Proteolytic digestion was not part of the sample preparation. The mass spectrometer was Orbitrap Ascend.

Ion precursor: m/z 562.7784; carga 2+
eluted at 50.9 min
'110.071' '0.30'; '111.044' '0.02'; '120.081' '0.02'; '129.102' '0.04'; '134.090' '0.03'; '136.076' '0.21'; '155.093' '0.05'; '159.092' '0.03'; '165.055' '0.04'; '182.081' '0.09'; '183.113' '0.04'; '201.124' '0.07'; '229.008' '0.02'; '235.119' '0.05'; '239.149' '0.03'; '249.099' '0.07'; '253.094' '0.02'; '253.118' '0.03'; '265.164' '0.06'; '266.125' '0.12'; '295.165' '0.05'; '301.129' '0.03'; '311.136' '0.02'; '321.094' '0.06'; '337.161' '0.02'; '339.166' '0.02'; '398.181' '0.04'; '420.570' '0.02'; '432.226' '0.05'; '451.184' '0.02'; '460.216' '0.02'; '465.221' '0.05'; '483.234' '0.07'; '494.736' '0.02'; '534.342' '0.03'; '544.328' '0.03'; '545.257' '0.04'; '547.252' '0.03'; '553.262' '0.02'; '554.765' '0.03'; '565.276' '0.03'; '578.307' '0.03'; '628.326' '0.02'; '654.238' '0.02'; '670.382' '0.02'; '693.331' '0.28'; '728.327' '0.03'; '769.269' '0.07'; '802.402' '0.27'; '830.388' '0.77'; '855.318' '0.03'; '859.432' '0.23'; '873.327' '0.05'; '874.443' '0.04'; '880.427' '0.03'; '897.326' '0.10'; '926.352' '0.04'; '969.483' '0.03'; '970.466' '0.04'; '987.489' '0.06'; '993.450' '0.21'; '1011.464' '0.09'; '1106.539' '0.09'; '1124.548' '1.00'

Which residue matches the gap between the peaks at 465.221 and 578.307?
With a residue mass of 113.084, leucine or isoleucine (L/I) matches the gap of 113.086.

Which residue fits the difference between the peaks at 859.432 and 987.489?
The match is glutamine (Q): gap 128.057, residue mass 128.059.

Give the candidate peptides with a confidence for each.
HQAQIDHYL
Estimated confidence: very strong, 99%

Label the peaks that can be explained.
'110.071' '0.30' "immonium H"; '111.044' '0.02' "unassigned"; '120.081' '0.02' "unassigned"; '129.102' '0.04' "unassigned"; '134.090' '0.03' "unassigned"; '136.076' '0.21' "immonium Y"; '155.093' '0.05' "unassigned"; '159.092' '0.03' "unassigned"; '165.055' '0.04' "unassigned"; '182.081' '0.09' "unassigned"; '183.113' '0.04' "unassigned"; '201.124' '0.07' "unassigned"; '229.008' '0.02' "unassigned"; '235.119' '0.05' "unassigned"; '239.149' '0.03' "unassigned"; '249.099' '0.07' "b_2-NH3"; '253.094' '0.02' "int(DH)"; '253.118' '0.03' "unassigned"; '265.164' '0.06' "unassigned"; '266.125' '0.12' "b_2"; '295.165' '0.05' "y_2"; '301.129' '0.03' "int(HY)"; '311.136' '0.02' "unassigned"; '321.094' '0.06' "unassigned"; '337.161' '0.02' "b_3"; '339.166' '0.02' "unassigned"; '398.181' '0.04' "unassigned"; '420.570' '0.02' "unassigned"; '432.226' '0.05' "y_3"; '451.184' '0.02' "unassigned"; '460.216' '0.02' "unassigned"; '465.221' '0.05' "b_4"; '483.234' '0.07' "unassigned"; '494.736' '0.02' "unassigned"; '534.342' '0.03' "unassigned"; '544.328' '0.03' "unassigned"; '545.257' '0.04' "unassigned"; '547.252' '0.03' "y_4"; '553.262' '0.02' "unassigned"; '554.765' '0.03' "unassigned"; '565.276' '0.03' "unassigned"; '578.307' '0.03' "b_5"; '628.326' '0.02' "unassigned"; '654.238' '0.02' "unassigned"; '670.382' '0.02' "unassigned"; '693.331' '0.28' "b_6"; '728.327' '0.03' "unassigned"; '769.269' '0.07' "unassigned"; '802.402' '0.27' "unassigned"; '830.388' '0.77' "b_7"; '855.318' '0.03' "unassigned"; '859.432' '0.23' "y_7"; '873.327' '0.05' "unassigned"; '874.443' '0.04' "unassigned"; '880.427' '0.03' "unassigned"; '897.326' '0.10' "unassigned"; '926.352' '0.04' "unassigned"; '969.483' '0.03' "y_8-H2O"; '970.466' '0.04' "y_8-NH3"; '987.489' '0.06' "y_8"; '993.450' '0.21' "b_8"; '1011.464' '0.09' "unassigned"; '1106.539' '0.09' "unassigned"; '1124.548' '1.00' "prec"

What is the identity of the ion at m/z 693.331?
The peak at m/z 693.331 belongs to b_6, i.e. the first 6 residues (HQAQID), charge 1+.